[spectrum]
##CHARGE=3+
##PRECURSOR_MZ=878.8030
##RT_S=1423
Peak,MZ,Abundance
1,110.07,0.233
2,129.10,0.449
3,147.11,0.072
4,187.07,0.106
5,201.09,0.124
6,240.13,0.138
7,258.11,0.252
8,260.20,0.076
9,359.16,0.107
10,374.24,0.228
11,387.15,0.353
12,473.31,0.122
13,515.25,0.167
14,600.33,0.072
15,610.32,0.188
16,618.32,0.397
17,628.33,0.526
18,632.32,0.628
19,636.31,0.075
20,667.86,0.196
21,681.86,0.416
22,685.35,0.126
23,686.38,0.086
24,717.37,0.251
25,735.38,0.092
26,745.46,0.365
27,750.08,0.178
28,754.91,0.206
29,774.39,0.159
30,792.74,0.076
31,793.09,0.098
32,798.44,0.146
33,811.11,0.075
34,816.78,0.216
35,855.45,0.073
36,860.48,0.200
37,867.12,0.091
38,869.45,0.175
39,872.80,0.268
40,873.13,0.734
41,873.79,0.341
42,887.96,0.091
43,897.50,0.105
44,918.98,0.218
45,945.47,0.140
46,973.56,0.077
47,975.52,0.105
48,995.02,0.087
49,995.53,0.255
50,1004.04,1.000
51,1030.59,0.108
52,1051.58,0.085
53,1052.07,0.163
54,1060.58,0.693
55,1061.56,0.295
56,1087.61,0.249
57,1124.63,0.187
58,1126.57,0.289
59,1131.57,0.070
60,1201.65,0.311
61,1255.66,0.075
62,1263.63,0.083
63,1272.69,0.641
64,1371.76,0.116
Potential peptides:
1. ADAEKLGLVNDHVANGGLDGSKVNLK, confident
Modified residues: none; Formula: C112H188N34O39; Precursor mass error: +3.7 ppm; Matched intensity: 84%; Protein: 4Fe-4S ferredoxin iron-sulfur binding domain-containing protein (Celly_1857, F0RCI3)
Fragment annotation: 110.07 Imm-H; 129.10 y1-H2O; 147.11 y1; 187.07 b2; 201.09 int AE; 258.11 b3; 260.20 y2; 359.16 a4; 374.24 y3; 387.15 b4; 473.31 y4; 515.25 b5; 600.33 a6; 610.32 b6-H2O; 628.33 b6; 632.32 b12^2; 681.86 b13^2; 685.35 b7; 717.37 b14^2; 745.46 y7; 754.91 y15^2; 774.39 b15^2; 798.44 b8; 816.78 y24^3; 860.48 y8; 869.45 y17^2; 872.80 precursor-H2O^3; 873.13 precursor-NH3^3; 887.96 b18^2; 897.50 b9; 918.98 y18^2; 945.47 b19^2; 973.56 y9; 975.52 y19^2; 995.02 y20-H2O^2; 995.53 y20-NH3^2; 1004.04 y20^2; 1030.59 y10; 1051.58 y21-H2O^2; 1052.07 y21-NH3^2; 1060.58 y21^2; 1087.61 y11; 1124.63 y22^2; 1126.57 b11; 1201.65 y12; 1255.66 y13-NH3; 1263.63 b12; 1272.69 y13; 1371.76 y14

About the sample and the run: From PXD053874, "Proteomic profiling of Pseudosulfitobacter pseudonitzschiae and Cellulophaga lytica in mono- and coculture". The study covers Cellulophaga lytica and Pseudosulfitobacter pseudonitzschiae. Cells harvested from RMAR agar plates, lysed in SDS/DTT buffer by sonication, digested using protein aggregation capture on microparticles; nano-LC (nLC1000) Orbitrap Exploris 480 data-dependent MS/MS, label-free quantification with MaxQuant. The sample: material: cells from agar colonies; medium: RMAR agar (1.2% agar). Digestion enzyme: trypsin. MS/MS on Orbitrap Exploris 480, fragmentation by HCD.